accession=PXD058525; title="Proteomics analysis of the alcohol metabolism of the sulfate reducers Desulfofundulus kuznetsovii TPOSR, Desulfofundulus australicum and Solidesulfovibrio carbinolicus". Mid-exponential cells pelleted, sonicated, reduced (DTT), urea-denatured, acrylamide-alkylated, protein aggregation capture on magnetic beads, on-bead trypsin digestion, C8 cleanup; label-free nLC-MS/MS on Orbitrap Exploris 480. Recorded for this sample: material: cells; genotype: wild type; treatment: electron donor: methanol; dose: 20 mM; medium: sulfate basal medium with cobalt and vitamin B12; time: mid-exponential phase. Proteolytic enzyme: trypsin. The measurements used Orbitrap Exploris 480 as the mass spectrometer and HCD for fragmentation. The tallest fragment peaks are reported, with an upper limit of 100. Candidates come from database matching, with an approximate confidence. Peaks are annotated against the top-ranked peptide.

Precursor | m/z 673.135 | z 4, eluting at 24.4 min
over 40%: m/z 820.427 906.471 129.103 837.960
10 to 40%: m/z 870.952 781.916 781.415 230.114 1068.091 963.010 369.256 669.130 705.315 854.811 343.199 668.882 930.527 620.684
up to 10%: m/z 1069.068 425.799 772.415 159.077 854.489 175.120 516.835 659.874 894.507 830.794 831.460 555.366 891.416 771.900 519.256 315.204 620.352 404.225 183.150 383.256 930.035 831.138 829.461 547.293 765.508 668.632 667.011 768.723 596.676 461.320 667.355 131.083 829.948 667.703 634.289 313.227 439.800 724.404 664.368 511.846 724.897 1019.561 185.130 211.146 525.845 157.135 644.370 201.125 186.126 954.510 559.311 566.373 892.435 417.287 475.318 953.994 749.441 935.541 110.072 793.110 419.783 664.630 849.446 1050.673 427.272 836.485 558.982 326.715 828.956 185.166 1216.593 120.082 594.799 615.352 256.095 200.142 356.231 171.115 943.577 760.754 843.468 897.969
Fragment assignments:
| m/z | ion |
|---|---|
| 175.12 | y1 +R |
| 404.23 | y3 +QT |
| 519.26 | y4 +D |
| 634.29 | y5 +D |
| 705.32 | y6 +A |
| 891.42 | y8 +SV |
| 1216.59 | y11 +PLD |
| 771.90 | y14^2+ +GIR |
| 820.43 | y15^2+ +P |
| 547.29 | y15^3+ |
| 870.95 | y16^2+ +T |
| 906.47 | y17^2+ +A |
| 963.01 | y18^2+ +I |
| 1019.56 | y19^2+ +I |
| 1068.09 | y20^2+ +P |
| 793.11 | y23^3+ +GGK |
| 830.79 | y24^3+ +L |
| 854.49 | y25^3+ +A |
| 200.14 | b2 +KA |
| 313.23 | b3 +L |
| 427.27 | b5 +GG |
| 555.37 | b6 +K |
| 326.72 | b7^2+ +P |
| 765.51 | b8 +I |
| 383.26 | b8^2+ |
| 439.80 | b9^2+ +I |
| 475.32 | b10^2+ +A |
| 1050.67 | b11 +T |
| 525.85 | b11^2+ |
| 943.58 | b19^2+ |
| 897.97 | y17-NH3^2+ |
| 953.99 | y18-H2O^2+ |
| 954.51 | y18-NH3^2+ |
| 516.84 | b11-H2O^2+ |
| 668.63 | p-H2O^4+ |
| 668.88 | p-NH3^4+ |
| 157.14 | int AL-CO |
| 171.12 | int LG |
| 183.15 | int PI-CO |
| 185.13 | int AL |
| 186.13 | int GK |
| 211.15 | int PI |
| 230.11 | int QT |
| 356.23 | int LGGK |
| 669.13 | p-NH3^4+ M+1 |
Candidate: KALGGKPIIATPGIRPLDSVADDQTR
P(correct): 99%
PTMs: none; Intensity explained: 52%; Bond coverage: 19 of 25; Stretches of unproven order: G13-R15, P16-D18, Q24-T25